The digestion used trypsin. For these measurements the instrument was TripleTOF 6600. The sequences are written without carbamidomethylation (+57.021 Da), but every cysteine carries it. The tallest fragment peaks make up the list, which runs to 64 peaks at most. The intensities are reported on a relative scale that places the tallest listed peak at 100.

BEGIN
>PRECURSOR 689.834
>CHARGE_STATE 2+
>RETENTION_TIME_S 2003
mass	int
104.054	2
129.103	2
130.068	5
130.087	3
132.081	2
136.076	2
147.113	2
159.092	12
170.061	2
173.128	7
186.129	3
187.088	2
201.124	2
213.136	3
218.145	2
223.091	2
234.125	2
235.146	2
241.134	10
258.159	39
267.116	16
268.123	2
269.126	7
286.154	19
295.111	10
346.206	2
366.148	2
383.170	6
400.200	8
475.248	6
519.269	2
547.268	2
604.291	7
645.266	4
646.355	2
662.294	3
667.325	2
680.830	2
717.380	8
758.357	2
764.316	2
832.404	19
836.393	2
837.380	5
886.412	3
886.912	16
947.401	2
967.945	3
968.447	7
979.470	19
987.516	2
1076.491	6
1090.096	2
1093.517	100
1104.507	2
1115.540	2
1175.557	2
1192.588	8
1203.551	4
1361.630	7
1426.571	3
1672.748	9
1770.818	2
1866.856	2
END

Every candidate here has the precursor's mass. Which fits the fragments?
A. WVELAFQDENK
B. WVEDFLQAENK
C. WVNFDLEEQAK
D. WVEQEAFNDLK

Select C (WVNFDLEEQAK). Matched b and y ions per candidate: 5 for A, 5 for B, 13 for C and 5 for D.

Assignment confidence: 99%
Annotation:
1093.517,y9
258.159,a2
286.154,b2
979.470,y8
832.404,y7
159.092,Imm-W
717.380,y6
1192.588,y10
400.200,b3
604.291,y5
1076.491,y9-NH3
383.170,b3-NH3
475.248,y4
645.266,b5-NH3
662.294,b5
886.412,b7-H2O
130.087,y1-NH3
147.113,y1
201.124,y2-NH3
346.206,y3
758.357,b6-NH3
519.269,a4
547.268,b4
1175.557,y10-NH3
129.103,y1-H2O
680.830,precursor-H2O 2+